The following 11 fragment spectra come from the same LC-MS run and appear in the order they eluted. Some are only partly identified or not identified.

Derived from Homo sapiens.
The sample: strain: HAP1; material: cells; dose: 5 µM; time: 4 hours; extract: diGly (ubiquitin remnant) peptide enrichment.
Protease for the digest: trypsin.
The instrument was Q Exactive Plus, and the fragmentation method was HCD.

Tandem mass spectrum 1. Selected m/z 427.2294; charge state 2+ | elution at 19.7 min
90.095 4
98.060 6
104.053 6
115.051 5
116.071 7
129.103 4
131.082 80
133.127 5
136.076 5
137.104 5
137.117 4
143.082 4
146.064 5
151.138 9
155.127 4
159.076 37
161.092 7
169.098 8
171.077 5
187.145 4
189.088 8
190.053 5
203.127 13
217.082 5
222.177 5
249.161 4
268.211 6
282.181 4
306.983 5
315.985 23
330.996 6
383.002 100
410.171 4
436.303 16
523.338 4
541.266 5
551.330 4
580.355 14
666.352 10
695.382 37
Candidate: SADGSPALK[Label:13C(6)15N(2)] (99%)
Calculated monoisotopic mass: 852.4432 Da
Error: +1.2 ppm
Ion assignments: 131.08 = a(2)+, 137.12 = y(1)-H2O+, 155.13 = y(1)+, 159.08 = b(2)+, 169.10 = internal-PA, 268.21 = y(2)+, 282.18 = internal-PAL, 436.30 = y(4)+, 523.34 = y(5)+, 580.36 = y(6)+, 695.38 = y(7)+

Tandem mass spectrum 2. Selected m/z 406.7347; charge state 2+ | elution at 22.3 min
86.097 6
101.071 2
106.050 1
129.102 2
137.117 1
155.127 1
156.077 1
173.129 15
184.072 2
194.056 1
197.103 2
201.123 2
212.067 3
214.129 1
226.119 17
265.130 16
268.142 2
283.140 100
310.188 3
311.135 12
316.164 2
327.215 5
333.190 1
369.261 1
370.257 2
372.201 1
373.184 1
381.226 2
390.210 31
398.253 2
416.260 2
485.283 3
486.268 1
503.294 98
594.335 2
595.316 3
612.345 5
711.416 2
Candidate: TVQDTLK[Label:13C(6)15N(2)] (75%)
Ion assignments: 86.10 = imm L/I, 101.07 = imm Q, 137.12 = y(1)-H2O+, 155.13 = y(1)+, 173.13 = a(2)+, 201.12 = b(2)+, 369.26 = y(3)+, 594.34 = y(5)-H2O+, 595.32 = y(5)-NH3+, 612.35 = y(5)+, 711.42 = y(6)+

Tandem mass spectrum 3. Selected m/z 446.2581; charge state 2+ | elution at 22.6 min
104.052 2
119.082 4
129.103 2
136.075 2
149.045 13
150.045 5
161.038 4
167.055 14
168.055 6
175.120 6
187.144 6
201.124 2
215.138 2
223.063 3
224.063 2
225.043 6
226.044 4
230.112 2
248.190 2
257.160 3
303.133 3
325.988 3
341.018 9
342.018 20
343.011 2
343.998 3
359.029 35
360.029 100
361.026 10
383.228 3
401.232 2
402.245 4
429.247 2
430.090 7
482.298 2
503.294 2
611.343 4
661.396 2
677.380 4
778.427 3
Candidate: LTVENSPK[Label:2H(4)] (30%) / IFQTLNR (10%)
Different peptides fit this precursor.
Ion assignments under the best match: 187.14 = a(2)+, 215.14 = b(2)+, 248.19 = y(2)+, 677.38 = y(6)+, 778.43 = y(7)+

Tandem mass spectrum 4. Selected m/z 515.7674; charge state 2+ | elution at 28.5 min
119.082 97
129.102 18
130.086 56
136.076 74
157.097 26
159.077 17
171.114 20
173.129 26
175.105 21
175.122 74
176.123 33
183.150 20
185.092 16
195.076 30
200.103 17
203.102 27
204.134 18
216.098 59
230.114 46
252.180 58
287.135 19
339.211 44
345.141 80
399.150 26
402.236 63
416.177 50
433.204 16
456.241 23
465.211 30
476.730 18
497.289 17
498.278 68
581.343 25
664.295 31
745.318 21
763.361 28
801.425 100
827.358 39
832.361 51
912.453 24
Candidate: TQGYLESPK[Label:13C(6)15N(2)] (99%)
Calculated monoisotopic mass: 1029.5222 Da
Error: -1.9 ppm
Ion assignments: 136.08 = imm Y, 230.11 = b(2)+, 252.18 = y(2)+, 287.14 = b(3)+, 339.21 = y(3)+, 456.24 = y(8)-H2O++, 581.34 = y(5)+, 801.43 = y(7)+, 912.45 = y(8)-NH3+

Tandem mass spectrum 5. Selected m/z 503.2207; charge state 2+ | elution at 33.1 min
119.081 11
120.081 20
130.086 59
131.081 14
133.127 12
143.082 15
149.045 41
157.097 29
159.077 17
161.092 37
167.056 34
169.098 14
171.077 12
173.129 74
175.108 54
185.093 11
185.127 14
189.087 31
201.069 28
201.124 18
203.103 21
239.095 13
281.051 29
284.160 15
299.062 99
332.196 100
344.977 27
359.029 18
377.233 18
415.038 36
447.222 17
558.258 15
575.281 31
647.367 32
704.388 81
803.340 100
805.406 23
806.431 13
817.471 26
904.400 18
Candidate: TTC[+125.0477]QDFR[+10.0083] (90%)
Ion assignments: 120.08 = imm F, 175.11 = a(2)+, 185.09 = b(2)-H2O+, 185.13 = y(1)+, 203.10 = b(2)+, 332.20 = y(2)+, 447.22 = y(3)+, 558.26 = y(4)-NH3+, 575.28 = y(4)+, 803.34 = y(5)+

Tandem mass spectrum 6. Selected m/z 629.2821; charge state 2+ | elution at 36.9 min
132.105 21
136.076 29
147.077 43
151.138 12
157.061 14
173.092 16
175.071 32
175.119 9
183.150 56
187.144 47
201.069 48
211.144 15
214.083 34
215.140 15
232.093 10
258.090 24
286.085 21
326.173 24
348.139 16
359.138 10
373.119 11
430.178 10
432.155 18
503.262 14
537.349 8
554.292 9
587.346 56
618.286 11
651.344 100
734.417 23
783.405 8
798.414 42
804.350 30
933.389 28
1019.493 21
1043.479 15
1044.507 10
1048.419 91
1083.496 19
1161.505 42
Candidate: SSGC[+125.0477]FPNM[+15.9949]AAK[+4.0251] (90%)
Ion assignments: 147.08 = a(2)+, 151.14 = y(1)+, 157.06 = b(2)-H2O+, 175.07 = b(2)+, 214.08 = b(3)-H2O+, 232.09 = b(3)+, 326.17 = y(6)++, 359.14 = internal-PNM[+15.9949], 373.12 = internal-SGC[+125.0477], 430.18 = internal-PNM[+15.9949]A, 554.29 = y(5)+, 587.35 = y(6)-CH4SO+, 651.34 = y(6)+, 734.42 = y(7)-CH4SO+, 798.41 = y(7)+, 1019.49 = y(9)-CH4SO+, 1083.50 = y(9)+

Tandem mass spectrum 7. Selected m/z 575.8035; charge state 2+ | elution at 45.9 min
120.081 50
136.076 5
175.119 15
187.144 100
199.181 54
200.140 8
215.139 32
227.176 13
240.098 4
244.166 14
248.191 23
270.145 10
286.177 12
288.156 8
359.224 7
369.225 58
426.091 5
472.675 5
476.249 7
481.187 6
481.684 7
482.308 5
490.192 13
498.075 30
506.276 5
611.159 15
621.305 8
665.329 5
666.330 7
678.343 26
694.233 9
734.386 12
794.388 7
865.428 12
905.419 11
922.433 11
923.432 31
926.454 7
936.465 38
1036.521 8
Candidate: TLAMLDEEPK[Label:2H(4)] (99%)
Calculated monoisotopic mass: 1149.5889 Da
Error: +3.1 ppm
Ion assignments: 187.14 = a(2)+, 215.14 = b(2)+, 248.19 = y(2)+, 286.18 = b(3)+, 359.22 = y(3)-H2O+, 506.28 = y(4)+, 621.31 = y(5)+, 734.39 = y(6)+, 865.43 = y(7)+, 936.47 = y(8)+

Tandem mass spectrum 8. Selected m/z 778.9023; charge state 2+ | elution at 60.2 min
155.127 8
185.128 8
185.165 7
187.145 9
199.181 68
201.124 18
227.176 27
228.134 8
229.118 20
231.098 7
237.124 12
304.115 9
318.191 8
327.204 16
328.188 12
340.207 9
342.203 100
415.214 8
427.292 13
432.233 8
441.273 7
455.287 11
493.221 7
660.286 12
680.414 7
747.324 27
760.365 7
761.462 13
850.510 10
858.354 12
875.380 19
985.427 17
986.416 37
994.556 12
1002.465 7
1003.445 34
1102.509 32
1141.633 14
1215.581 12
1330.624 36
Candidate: LLDLVQQSC[+125.0477]NYK[+8.0142] (90%)
Ion assignments: 155.13 = y(1)+, 199.18 = a(2)+, 201.12 = internal-LD-CO, 227.18 = b(2)+, 228.13 = internal-VQ, 229.12 = internal-LD, 318.19 = y(2)+, 328.19 = internal-DLV, 342.20 = b(3)+, 427.29 = a(4)+, 432.23 = y(3)+, 441.27 = internal-LDLV, 455.29 = b(4)+, 493.22 = y(7)-H2O++, 660.29 = y(4)+, 747.32 = y(5)+, 858.35 = y(6)-NH3+, 875.38 = y(6)+, 985.43 = y(7)-H2O+, 986.42 = y(7)-NH3+, 1003.45 = y(7)+, 1102.51 = y(8)+, 1330.62 = y(10)+

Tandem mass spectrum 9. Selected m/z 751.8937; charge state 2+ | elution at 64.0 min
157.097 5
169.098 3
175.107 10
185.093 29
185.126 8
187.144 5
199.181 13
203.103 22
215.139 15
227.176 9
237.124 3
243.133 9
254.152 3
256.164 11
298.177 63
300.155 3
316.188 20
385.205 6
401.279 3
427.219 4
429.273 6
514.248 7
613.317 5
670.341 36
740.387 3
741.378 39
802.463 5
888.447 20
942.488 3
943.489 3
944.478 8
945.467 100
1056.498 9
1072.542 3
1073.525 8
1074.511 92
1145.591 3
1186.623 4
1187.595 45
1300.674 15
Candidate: TTLLEGFAGVEEAR[Label:13C(6)15N(4)] (99%)
Calculated monoisotopic mass: 1501.7652 Da
Error: +5.1 ppm
Ion assignments: 157.10 = internal-GV, 175.11 = a(2)+, 185.09 = b(2)-H2O+, 185.13 = y(1)+, 187.14 = internal-TL-CO, 199.18 = internal-LL-CO, 203.10 = b(2)+, 215.14 = internal-TL, 227.18 = internal-LL, 243.13 = internal-LE, 256.16 = y(2)+, 298.18 = b(3)-H2O+, 300.16 = internal-LEG, 316.19 = b(3)+, 385.21 = y(3)+, 401.28 = a(4)+, 429.27 = b(4)+, 514.25 = y(4)+, 613.32 = y(5)+, 670.34 = y(6)+, 741.38 = y(7)+, 888.45 = y(8)+, 945.47 = y(9)+, 1056.50 = y(10)-H2O+, 1074.51 = y(10)+, 1187.60 = y(11)+, 1300.67 = y(12)+

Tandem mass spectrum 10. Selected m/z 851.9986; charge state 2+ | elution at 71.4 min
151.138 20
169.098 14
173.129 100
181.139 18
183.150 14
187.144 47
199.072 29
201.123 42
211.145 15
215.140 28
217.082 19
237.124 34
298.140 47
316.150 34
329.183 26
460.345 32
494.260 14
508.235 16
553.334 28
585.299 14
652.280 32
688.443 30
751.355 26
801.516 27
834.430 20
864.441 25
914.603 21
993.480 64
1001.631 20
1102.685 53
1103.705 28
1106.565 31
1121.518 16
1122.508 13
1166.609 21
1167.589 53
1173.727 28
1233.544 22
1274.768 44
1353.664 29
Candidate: ESVLTATSILNNPIVK[Label:2H(4)] (99%)
Calculated monoisotopic mass: 1701.9815 Da
Error: +0.7 ppm
Ion assignments: 151.14 = y(1)+, 199.07 = b(2)-H2O+, 217.08 = b(2)+, 298.14 = b(3)-H2O+, 316.15 = b(3)+, 460.35 = y(4)+, 688.44 = y(6)+, 801.52 = y(7)+, 914.60 = y(8)+, 1001.63 = y(9)+, 1102.69 = y(10)+, 1173.73 = y(11)+, 1274.77 = y(12)+

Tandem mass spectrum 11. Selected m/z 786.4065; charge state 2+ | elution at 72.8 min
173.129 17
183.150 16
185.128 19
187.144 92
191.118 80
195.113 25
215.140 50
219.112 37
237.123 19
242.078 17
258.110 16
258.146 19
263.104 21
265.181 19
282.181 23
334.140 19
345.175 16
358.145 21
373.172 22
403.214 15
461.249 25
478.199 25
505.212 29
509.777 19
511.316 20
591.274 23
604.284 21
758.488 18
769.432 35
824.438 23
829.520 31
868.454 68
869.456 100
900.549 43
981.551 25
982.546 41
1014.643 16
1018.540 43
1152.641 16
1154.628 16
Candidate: AFDSGIIPMEFVNK[Label:2H(4)] (99%)
Calculated monoisotopic mass: 1570.8003 Da
Error: -1.2 ppm
Ion assignments: 191.12 = a(2)+, 219.11 = b(2)+, 258.15 = internal-SGI, 265.18 = y(2)+, 334.14 = b(3)+, 358.15 = internal-PME, 373.17 = internal-DSGI, 478.20 = b(5)+, 505.21 = internal-PMEF, 511.32 = y(4)+, 591.27 = b(6)+, 604.28 = internal-PMEFV, 868.45 = y(7)+, 981.55 = y(8)+